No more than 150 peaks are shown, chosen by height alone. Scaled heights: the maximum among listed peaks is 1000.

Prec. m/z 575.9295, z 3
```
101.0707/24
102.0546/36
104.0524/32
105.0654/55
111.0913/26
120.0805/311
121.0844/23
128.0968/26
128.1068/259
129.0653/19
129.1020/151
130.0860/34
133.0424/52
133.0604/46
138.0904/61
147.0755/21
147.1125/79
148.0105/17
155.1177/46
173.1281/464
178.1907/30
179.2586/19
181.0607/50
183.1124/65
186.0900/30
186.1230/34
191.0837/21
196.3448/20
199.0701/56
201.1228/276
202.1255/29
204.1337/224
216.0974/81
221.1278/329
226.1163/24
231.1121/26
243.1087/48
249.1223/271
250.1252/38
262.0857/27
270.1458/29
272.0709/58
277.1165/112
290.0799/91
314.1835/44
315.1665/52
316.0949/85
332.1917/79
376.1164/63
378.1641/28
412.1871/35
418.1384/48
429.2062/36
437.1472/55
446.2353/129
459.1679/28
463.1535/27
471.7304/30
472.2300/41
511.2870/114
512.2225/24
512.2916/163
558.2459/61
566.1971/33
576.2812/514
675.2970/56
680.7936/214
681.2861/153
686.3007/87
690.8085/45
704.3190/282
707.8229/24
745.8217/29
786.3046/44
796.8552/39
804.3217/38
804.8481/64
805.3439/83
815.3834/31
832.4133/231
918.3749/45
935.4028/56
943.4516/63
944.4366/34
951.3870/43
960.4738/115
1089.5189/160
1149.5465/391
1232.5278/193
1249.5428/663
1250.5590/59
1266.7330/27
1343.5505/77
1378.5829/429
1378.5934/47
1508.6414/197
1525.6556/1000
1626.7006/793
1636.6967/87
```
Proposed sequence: VTFEC[Carbamidomethyl]EQKEENQGK [confident]
Modified residues: carbamidomethylation on C5; Calculated monoisotopic mass: 1724.7676 Da; Mass error: -0.5 ppm; Backbone bonds with an ion: 12 of 13
Explained peaks:
101.07 Imm-Q
102.05 Imm-E
120.08 Imm-F
121.08 Imm-F isotope
129.10 y1-H2O
130.09 y1-NH3
133.04 Imm-C(cam)
147.11 y1
173.13 a2
183.11 b2-H2O
186.12 y2-H2O
201.12 b2
202.13 b2 isotope
204.13 y2
221.13 internal-TF-CO
231.11 internal-TF-H2O
243.11 internal-NQ
249.12 internal-TF
250.13 internal-TF isotope
262.09 internal-EC[Carbamidomethyl]-CO
272.07 internal-EC[Carbamidomethyl]-H2O
277.12 internal-FE
290.08 internal-EC[Carbamidomethyl]
314.18 y3-H2O
315.17 y3-NH3
332.19 y3
378.16 internal-TFE
418.14 internal-C[Carbamidomethyl]EQ
429.21 y4-NH3
437.15 internal-FEC[Carbamidomethyl]
446.24 y4
471.73 y8-H2O 2+
472.23 y8-NH3 2+
558.25 y5-NH3
680.79 y11-H2O 2+
681.29 y11-NH3 2+
704.32 y6
804.85 y13-H2O 2+
805.34 y13-NH3 2+
815.38 y7-NH3
832.41 y7
943.45 y8-NH3
960.47 y8
1089.52 y9
1232.53 y10-NH3
1249.54 y10
1378.59 y11
1508.64 y12-NH3
1525.66 y12
1626.70 y13

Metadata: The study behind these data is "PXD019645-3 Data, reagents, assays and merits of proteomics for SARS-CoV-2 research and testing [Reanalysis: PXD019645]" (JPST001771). Sample conditions: material: cells. The proteins were cleaved with trypsin. Mass spectrometer: Orbitrap Fusion Lumos.